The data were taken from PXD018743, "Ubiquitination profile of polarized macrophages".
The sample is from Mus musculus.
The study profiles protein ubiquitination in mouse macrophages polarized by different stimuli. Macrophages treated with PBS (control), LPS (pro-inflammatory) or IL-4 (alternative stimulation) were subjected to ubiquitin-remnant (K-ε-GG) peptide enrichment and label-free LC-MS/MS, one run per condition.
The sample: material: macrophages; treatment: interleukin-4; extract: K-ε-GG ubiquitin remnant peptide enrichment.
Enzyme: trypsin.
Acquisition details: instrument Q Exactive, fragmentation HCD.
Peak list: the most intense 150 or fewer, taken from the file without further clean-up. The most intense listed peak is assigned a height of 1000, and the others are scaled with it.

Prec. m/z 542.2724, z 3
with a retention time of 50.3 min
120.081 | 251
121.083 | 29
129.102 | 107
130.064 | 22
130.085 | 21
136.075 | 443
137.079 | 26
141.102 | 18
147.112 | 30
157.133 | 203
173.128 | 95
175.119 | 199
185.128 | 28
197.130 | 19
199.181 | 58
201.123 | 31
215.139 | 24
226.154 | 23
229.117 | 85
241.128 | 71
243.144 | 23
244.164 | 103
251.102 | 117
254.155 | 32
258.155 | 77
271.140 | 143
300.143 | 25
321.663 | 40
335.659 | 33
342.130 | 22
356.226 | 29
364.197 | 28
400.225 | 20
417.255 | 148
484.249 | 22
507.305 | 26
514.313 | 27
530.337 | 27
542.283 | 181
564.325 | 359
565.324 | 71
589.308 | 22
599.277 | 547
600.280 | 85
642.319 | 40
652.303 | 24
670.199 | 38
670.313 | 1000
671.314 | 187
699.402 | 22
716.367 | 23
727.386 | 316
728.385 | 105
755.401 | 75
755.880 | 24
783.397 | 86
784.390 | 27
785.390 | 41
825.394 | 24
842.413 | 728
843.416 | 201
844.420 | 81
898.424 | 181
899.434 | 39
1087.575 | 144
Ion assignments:
  175.12 y1
  417.26 y2
  564.33 y3
  727.39 y4
  364.20 y4++
  842.41 y5
  258.16 b2
  484.25 b4
  599.28 b5
  300.14 b5++
  670.31 b6
  335.66 b6++
  783.40 b7
  898.42 b8
  825.39 y5-NH3
  241.13 b2-NH3
  652.30 b6-H2O
  642.32 a6
  755.40 a7
  157.13 internal-AI-CO
  185.13 internal-AI
  201.12 internal-ID-CO
  229.12 internal-ID
  342.13 internal-PED
  120.08 imm(F)
  136.08 imm(Y)
  121.08 imm(F) 13C
  137.08 imm(Y) 13C
  565.32 y3 13C
  600.28 b5 13C
  671.31 b6 13C
  728.39 y4 13C
  843.42 y5 13C
  844.42 y5 13C2
  899.43 b8 13C
Candidates:
1. TRPEDAIDYFK(+114.04)R, near certain
Monoisotopic mass: 1623.8005 Da
Cleavages seen: 9 of 11
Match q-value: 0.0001
Species: Mus musculus
Neutral mass: 1623.795 Da
Order not shown by the fragments: T1-R2, P3-E4